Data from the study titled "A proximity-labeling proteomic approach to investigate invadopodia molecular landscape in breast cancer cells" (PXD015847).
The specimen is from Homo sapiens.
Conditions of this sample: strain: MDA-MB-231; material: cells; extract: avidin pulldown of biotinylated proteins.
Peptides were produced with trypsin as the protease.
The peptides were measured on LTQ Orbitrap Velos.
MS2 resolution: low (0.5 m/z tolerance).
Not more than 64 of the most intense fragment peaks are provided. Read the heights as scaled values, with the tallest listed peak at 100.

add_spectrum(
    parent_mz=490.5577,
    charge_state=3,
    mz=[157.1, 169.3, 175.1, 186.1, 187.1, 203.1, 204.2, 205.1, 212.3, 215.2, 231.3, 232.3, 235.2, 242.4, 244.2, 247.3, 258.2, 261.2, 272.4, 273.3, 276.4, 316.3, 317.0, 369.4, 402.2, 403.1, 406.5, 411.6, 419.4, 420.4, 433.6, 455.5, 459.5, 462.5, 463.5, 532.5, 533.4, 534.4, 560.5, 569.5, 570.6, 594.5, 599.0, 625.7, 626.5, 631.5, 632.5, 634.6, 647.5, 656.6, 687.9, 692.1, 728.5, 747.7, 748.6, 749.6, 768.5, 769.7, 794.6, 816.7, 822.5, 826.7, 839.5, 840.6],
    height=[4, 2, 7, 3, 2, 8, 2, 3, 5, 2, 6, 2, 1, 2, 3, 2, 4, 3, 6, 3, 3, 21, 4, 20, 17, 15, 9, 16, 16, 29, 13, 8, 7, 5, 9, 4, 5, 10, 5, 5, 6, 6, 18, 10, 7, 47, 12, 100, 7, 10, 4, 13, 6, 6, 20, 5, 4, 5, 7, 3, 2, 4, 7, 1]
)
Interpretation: SDAGHWNAPC(cam)LGGK
Confidence: 0.99
Mods: carbamidomethylation on C10
Mass error: -0.3 ppm
Intensity explained: 50%
Bond coverage: 9 of 13
Protein: Trinucleotide repeat-containing gene 6C protein (TNRC6C, Q9HCJ0)
Protein positions: 1874-1887
Fragment ions: [(261.2, "y(3)"), (534.4, "y(5)"), (631.5, "y(6)"), (316.3, "y(6)++"), (816.7, "y(8)"), (570.6, "y(10)++"), (599.0, "y(11)++"), (634.6, "y(12)++"), (692.1, "y(13)++"), (203.1, "b(2)"), (768.5, "b(7)"), (839.5, "b(8)"), (420.4, "b(8)++"), (411.6, "b(8)-H2O++"), (632.5, "y(6) iso1"), (840.6, "b(8) iso1")]